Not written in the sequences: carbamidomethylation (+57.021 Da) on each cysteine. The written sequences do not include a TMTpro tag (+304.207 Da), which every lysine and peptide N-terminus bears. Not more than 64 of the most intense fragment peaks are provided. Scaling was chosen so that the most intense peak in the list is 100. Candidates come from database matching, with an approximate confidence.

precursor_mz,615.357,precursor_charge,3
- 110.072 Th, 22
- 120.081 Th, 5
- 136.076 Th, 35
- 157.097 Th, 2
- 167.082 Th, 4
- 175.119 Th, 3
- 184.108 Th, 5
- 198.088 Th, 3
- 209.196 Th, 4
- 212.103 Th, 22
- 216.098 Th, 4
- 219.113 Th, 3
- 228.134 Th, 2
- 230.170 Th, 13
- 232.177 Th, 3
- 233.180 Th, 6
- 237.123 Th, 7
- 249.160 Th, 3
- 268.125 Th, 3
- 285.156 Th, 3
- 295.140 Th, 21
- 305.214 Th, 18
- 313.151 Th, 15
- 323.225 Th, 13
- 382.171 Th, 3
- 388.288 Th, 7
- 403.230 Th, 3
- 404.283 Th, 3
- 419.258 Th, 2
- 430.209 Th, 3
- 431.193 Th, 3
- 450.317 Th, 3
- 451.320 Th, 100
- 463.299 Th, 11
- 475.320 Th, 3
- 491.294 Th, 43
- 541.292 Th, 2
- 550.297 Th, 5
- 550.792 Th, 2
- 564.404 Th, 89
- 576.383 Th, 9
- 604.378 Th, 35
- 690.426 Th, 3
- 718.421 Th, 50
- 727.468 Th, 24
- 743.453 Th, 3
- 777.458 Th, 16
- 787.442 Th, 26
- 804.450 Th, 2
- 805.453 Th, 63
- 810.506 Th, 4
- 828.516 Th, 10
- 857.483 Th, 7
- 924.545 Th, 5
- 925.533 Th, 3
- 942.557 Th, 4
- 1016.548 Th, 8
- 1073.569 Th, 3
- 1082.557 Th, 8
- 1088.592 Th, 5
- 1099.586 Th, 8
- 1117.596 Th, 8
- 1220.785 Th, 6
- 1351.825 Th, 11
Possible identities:
* WLNSPNTYLK [99%]
Theoretical neutral mass: 1843.0489 Da | Share of listed intensity explained: 78% | Observed mass: 1843.049 Da | Order taken from the database: none
Matched peaks: 451.320 (y1), 564.404 (y2), 805.453 (b4), 718.421 (b3), 491.294 (b1), 604.378 (b2), 136.076 (immonium Y), 787.442 (b4-H2O), 727.468 (y3), 212.103 (int. PN), 295.140 (int. PNT-H2O), 305.214 (cleaved tag), 777.458 (a4), 313.151 (int. PNT), 463.299 (a1), 828.516 (y4), 576.383 (a2), 1117.596 (b7), 1016.548 (b6), 1099.586 (b7-H2O), 184.108 (int. PN-CO), 924.545 (y5-H2O), 942.557 (y5), 810.506 (y4-H2O), 216.098 (int. NT), 925.533 (y5-NH3), 690.426 (a3), 198.088 (int. NT-H2O), 228.134 (int. LN)

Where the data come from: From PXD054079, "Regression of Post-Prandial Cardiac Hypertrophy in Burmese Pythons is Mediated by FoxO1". The origin of the sample is Python bivittatus. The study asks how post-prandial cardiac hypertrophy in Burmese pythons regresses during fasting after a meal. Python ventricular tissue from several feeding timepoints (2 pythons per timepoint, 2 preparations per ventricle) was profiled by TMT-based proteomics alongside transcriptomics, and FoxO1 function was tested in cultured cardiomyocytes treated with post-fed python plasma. Experimental condition: material: heart ventricle tissue; mixed: pooled feeding timepoints (TMT multiplex). Digestion was done with trypsin. MS/MS acquired on Q Exactive HF-X. The peak lists were processed by MaxQuant, which moves fragments of known charge to their 1+ m/z.